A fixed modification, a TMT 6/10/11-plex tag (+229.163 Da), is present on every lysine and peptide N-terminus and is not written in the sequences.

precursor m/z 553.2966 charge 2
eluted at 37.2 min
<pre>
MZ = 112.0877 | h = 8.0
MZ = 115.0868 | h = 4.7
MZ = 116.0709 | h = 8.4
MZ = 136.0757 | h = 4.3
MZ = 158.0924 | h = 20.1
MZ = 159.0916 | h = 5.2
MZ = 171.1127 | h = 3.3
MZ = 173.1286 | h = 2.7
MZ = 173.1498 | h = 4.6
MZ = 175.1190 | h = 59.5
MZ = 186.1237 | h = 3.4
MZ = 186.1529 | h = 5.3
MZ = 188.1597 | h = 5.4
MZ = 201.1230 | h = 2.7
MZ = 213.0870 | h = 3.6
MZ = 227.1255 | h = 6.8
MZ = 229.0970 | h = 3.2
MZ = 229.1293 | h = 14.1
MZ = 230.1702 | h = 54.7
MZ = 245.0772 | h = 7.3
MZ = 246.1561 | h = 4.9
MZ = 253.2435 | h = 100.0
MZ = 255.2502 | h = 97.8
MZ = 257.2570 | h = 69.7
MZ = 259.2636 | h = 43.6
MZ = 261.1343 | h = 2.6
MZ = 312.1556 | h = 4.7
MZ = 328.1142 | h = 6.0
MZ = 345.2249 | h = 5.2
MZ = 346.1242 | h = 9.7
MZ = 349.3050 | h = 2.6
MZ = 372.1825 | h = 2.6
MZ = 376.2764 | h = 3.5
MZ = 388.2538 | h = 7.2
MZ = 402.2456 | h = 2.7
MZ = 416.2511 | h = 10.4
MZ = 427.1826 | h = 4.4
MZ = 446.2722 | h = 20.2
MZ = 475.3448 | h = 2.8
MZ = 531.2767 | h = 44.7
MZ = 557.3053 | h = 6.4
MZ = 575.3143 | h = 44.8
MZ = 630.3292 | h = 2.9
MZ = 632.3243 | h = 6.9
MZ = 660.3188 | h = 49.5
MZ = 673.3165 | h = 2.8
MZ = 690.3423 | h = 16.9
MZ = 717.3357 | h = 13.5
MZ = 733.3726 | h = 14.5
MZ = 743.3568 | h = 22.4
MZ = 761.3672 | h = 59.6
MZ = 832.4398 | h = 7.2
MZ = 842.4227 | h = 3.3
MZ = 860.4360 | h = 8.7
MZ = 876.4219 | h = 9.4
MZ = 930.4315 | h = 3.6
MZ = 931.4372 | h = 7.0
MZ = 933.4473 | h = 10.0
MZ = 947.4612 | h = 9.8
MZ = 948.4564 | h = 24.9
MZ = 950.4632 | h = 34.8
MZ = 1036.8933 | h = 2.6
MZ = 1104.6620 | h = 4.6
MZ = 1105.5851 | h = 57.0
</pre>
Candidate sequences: {"WDETVAR": "very high"}
Modified residues: only the fixed ones; Monoisotopic mass: 1104.5767 Da; Mass error: +1.8 ppm; Backbone bonds with an ion: 6 of 6; Neutral mass: 1104.579 Da; Residues the ladder does not order: none
Assigned peaks: 761.3672 b4; 175.1190 y1; 1105.5851 precursor; 230.1702 intact tag; 660.3188 b3; 575.3143 y5; 531.2767 b2; 743.3568 b4-H2O; 446.2722 y4; 158.0924 y1-NH3; 690.3423 y6; 733.3726 a4; 229.1293 y2-NH3; 416.2511 b1; 346.1242 internal-DET; 860.4360 b5; 112.0877 imm(R-NH3); 388.2538 a1; 832.4398 a5; 632.3243 a3; 557.3053 y5-H2O; 328.1142 internal-DET-H2O; 159.0916 imm(W); 345.2249 y3; 246.1561 y2; 842.4227 b5-H2O; 673.3165 y6-NH3

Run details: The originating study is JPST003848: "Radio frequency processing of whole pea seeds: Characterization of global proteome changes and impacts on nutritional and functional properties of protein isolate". The sample derives from Lathyrus oleraceus subsp. oleraceus. Conditions of this sample: material: seed protein isolate. The digestion used trypsin. Instrument used: Q Exactive.